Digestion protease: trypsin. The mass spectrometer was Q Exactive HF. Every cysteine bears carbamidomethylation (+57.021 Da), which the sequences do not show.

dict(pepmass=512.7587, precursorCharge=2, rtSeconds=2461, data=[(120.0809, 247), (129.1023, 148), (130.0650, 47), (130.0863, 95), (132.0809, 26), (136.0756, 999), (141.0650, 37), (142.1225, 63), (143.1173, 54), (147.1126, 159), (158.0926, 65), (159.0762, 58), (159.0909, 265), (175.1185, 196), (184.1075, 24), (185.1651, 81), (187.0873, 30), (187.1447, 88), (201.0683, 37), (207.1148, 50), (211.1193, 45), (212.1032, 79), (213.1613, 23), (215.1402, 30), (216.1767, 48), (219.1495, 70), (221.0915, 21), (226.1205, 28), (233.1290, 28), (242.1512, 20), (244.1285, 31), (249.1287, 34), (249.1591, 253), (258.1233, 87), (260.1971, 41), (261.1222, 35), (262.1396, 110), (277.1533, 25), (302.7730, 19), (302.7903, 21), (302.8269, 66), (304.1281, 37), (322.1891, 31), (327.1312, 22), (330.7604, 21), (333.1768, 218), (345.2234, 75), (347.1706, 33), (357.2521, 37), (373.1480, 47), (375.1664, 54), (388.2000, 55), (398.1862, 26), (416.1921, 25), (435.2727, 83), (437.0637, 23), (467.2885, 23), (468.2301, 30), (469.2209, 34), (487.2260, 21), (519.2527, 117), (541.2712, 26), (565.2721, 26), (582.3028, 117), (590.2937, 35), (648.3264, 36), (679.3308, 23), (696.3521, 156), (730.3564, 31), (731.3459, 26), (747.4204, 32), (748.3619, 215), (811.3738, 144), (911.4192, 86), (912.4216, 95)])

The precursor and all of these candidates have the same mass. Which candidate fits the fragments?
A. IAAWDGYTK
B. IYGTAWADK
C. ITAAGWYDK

Choice B, IYGTAWADK. How many b and y ions match? 2 for A, 8 for B and 4 for C.

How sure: 0.99
Explained peaks: y1 = 147.1126, y2 = 262.1396, y3 = 333.1768, y4 = 519.2527, y5 = 590.2937, y7 = 748.3619, y8 = 911.4192, b2 = 277.1533, y1-18 = 129.1023, y1-17 = 130.0863, y2-18 = 244.1285, y7-18 = 730.3564, a2 = 249.1591, int. GT-18 = 141.0650, int. GT = 159.0762, int. YG = 221.0915, int. AW = 258.1233, int. WAD = 373.1480, int. GTAW = 416.1921, immonium Y = 136.0756, immonium W = 159.0909, y8 isotope = 912.4216